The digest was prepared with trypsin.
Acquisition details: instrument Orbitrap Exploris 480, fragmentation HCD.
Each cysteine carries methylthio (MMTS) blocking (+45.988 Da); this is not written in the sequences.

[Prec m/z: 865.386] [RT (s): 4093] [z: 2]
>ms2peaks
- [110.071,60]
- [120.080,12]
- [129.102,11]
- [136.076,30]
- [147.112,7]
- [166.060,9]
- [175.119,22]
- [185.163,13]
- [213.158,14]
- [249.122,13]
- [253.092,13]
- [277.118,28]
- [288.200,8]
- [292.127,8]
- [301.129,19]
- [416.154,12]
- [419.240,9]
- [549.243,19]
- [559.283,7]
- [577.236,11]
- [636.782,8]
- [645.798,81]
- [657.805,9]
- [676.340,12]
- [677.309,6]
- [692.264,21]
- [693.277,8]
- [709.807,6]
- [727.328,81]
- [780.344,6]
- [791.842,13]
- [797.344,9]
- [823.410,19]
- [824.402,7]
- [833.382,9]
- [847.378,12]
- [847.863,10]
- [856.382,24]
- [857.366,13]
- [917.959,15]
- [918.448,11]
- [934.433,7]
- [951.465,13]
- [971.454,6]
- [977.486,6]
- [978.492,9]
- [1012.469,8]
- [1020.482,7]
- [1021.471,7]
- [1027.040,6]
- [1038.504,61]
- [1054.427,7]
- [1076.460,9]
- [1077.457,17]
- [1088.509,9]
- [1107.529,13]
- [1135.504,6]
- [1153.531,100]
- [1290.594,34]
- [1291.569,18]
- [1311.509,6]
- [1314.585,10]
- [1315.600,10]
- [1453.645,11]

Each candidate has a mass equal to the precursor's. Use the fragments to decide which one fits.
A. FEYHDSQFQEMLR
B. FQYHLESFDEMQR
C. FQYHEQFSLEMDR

Choose A, FEYHDSQFQEMLR. For the b and y ions, the match counts are 18 for A, 3 for B and 3 for C.

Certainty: 0.99
Peak labels: 175.119 is y1 | 288.200 is y2 | 419.240 is y3 | 676.340 is y5 | 823.410 is y6 | 951.465 is y7 | 1038.504 is y8 | 1153.531 is y9 | 1290.594 is y10 | 645.798 is y10++ | 1453.645 is y11 | 727.328 is y11++ | 791.842 is y12++ | 277.118 is b2 | 577.236 is b4 | 692.264 is b5 | 1054.427 is b8 | 1311.509 is b10 | 934.433 is y7-NH3 | 1020.482 is y8-H2O | 1021.471 is y8-NH3 | 1135.504 is y9-H2O | 636.782 is y10-H2O++ | 249.122 is a2 | 549.243 is a4 | 856.382 is p-H2O++ | 253.092 is HD internal | 301.129 is YH internal | 416.154 is YHD internal | 110.071 is imm H | 120.080 is imm F | 136.076 is imm Y